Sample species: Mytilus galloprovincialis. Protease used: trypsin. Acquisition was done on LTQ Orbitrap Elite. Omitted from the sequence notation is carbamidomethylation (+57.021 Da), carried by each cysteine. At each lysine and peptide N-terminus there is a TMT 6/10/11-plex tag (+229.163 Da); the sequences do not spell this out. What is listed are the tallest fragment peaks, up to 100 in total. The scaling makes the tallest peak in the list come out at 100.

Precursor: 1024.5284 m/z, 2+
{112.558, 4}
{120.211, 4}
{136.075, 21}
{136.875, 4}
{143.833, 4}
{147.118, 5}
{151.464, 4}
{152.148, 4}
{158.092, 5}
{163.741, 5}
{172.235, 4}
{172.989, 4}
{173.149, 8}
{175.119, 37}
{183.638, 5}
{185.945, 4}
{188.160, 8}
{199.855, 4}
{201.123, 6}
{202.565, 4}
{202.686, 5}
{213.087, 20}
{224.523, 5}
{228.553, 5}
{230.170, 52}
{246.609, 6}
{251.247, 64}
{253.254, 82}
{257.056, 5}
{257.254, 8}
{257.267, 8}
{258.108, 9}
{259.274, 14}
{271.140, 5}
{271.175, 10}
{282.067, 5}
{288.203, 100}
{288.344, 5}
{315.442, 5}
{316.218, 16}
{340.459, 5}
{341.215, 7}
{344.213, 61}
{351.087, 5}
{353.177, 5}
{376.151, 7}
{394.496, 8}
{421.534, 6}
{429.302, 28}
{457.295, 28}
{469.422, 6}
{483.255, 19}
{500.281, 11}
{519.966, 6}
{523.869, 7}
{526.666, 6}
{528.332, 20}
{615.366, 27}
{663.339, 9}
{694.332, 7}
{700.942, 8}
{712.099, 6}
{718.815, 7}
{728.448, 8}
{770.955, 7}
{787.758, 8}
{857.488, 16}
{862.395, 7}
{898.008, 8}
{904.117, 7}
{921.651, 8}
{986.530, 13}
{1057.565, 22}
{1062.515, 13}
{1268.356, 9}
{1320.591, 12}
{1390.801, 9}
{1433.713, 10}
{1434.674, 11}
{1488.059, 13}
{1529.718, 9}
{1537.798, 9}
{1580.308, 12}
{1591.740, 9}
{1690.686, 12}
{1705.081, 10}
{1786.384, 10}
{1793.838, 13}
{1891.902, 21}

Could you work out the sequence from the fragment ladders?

The neutral mass of the precursor (m/z 1024.5284, 2+) is 2047.042 Da.

The y series is read from the C-terminus and starts from water plus a proton (19.018):
y1 175.119: +156.101 = R
y2 288.203: +113.084 = L/I
y4 500.281: +212.078 = a gap that fits D + P (order open)
y5 663.339: +163.058 = Y
y? 1062.515: +399.176 = a stretch of undetermined residues
y? 1320.591: +258.076 = perhaps E + E
y? 1591.740: +271.149 = a stretch of undetermined residues
How far from the last y ion to MH+? 456.31 = a gap that fits A + R, or L/I + N, or Q + V, after taking off the terminal +229.16 (order open)

Stepping through the b ions from the N-terminus, beginning from a proton (1.007):
b1 344.213: +343.206 = N with the terminal +229.16
b2 457.295: +113.082 = L/I
b3 528.332: +71.037 = A
b4 615.366: +87.034 = S
b5 728.448: +113.082 = L/I
b6 857.488: +129.040 = E
b7 986.530: +129.042 = E
b8 1057.565: +71.035 = A

The complement of y 663.339 lies 328.15 from b 1057.565: a stretch of undetermined residues

Result: NLASLEEA[328.15]Y[212.078]LR, incomplete where a mass is shown. Any L could be I.

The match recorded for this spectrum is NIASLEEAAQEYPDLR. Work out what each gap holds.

Gap 328.15 -> AQE (328.138)
Gap 212.078 -> PD (212.080)
Whole peptide: calculated 2047.042 Da, measured 2047.042.

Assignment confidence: 0.99
Fragment assignments:
* 136.075 = immonium Y
* 158.092 = y1-NH3
* 175.119 = y1
* 201.123 = int SL
* 213.087 = int PD
* 230.170 = tag ion
* 258.108 = int QE
* 271.140 = int AAQ
* 271.175 = y2-NH3
* 288.203 = y2
* 316.218 = a1
* 344.213 = b1
* 376.151 = int YPD
* 429.302 = a2
* 457.295 = b2
* 483.255 = y4-NH3
* 500.281 = y4
* 528.332 = b3
* 615.366 = b4
* 663.339 = y5
* 728.448 = b5
* 857.488 = b6
* 986.530 = b7
* 1057.565 = b8
* 1062.515 = y9
* 1320.591 = y11
* 1591.740 = y14